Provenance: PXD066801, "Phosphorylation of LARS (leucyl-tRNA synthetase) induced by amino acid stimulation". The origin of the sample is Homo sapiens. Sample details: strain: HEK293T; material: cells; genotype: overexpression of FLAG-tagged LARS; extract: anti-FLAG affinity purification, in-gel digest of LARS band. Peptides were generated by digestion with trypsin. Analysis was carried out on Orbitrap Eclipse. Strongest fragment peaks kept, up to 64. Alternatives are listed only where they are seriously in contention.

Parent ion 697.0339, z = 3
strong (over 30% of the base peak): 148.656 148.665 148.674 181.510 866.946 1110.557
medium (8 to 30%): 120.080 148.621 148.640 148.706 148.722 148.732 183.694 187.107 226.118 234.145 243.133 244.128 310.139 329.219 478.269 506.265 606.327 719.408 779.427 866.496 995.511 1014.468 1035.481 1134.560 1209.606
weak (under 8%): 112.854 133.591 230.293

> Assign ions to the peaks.
120.080 immonium F
187.107 b2
226.118 b3-H2O
234.145 y2
244.128 b3
310.139 internal PPD
478.269 y4
606.327 y5
719.408 y6
779.427 b8
866.496 y7
866.946 y15(2+)
995.511 y8
1110.557 y9
1209.606 y10

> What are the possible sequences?
  VSGLPPDITVDEFIQLMSK: very strong, 99%